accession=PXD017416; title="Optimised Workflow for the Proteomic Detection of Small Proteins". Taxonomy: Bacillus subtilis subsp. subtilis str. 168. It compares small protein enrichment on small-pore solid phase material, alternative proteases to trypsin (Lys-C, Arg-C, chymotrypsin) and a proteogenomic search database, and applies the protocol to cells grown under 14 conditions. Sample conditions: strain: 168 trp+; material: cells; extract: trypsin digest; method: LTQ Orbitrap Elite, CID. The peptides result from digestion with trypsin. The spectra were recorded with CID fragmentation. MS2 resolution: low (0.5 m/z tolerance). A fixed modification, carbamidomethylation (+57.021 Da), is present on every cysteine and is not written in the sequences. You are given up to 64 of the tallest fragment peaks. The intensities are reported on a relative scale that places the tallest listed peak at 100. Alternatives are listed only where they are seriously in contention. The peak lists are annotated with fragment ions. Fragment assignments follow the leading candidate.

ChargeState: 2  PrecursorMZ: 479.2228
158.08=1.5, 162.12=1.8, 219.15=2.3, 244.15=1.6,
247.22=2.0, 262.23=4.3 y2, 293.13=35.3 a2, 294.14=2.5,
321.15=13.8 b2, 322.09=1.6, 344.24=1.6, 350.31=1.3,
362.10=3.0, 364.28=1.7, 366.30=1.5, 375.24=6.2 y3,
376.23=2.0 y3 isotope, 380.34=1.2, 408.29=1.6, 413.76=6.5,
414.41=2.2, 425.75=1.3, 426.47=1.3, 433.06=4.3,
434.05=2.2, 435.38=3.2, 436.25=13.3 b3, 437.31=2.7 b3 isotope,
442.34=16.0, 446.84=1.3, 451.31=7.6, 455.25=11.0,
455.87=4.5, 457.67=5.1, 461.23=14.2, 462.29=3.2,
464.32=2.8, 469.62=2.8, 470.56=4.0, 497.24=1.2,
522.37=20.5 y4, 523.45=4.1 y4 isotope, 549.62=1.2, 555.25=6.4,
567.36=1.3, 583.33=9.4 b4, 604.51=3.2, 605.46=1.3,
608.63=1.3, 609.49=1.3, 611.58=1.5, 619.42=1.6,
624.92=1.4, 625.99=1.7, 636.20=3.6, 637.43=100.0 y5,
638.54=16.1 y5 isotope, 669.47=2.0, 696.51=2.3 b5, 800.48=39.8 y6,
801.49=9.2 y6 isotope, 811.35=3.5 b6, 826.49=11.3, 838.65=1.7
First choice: [Delta:H(2)C(2)]-MYDFLDK 0.80
Precursor neutral mass: 956.431 Da